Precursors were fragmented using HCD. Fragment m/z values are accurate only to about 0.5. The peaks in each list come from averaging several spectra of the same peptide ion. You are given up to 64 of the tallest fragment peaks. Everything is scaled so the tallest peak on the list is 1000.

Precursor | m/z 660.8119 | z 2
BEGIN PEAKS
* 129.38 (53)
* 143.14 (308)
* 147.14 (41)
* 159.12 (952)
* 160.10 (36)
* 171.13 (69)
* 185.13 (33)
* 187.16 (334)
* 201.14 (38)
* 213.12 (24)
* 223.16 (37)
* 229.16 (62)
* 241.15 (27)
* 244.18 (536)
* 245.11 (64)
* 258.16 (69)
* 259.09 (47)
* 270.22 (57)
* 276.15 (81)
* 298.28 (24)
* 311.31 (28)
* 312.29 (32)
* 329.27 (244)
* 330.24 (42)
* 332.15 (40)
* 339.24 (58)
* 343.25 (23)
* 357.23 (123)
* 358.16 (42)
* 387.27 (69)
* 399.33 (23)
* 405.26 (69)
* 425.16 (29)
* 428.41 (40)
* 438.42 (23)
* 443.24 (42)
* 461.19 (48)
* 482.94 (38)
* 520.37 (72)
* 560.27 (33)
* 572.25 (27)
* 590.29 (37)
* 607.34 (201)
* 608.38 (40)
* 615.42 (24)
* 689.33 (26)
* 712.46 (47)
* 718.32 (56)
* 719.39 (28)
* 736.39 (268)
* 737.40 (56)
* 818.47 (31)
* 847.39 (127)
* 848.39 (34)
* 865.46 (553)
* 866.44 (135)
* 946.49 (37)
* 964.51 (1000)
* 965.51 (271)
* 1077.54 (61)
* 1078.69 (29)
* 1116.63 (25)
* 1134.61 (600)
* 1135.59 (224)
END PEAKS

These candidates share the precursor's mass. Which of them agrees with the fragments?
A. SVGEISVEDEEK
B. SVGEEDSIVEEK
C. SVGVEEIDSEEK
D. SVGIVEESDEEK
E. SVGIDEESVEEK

D, SVGIVEESDEEK.

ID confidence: 99%
Peak assignments: 964.51 -> y8, 159.12 -> a2, 1134.61 -> y10, 865.46 -> y7, 244.18 -> b3, 187.16 -> b2, 965.51 -> y8 iso1, 736.39 -> y6, 329.27 -> a4, 1135.59 -> y10 iso1, 607.34 -> y5, 866.44 -> y7 iso1, 847.39 -> y7-H2O, 357.23 -> b4, 276.15 -> y2, 520.37 -> y4, 387.27 -> y3-H2O, 258.16 -> y2-H2O, 405.26 -> y3, 1077.54 -> y9, 339.24 -> b4-H2O, 737.40 -> y6 iso1, 718.32 -> y6-H2O, 358.16 -> b4 iso1, 147.14 -> y1, 428.41 -> a5, 608.38 -> y5 iso1, 590.29 -> y5-NH3, 946.49 -> y8-H2O, 1078.69 -> y9 iso1, 1116.63 -> y10-H2O, 438.42 -> b5-H2O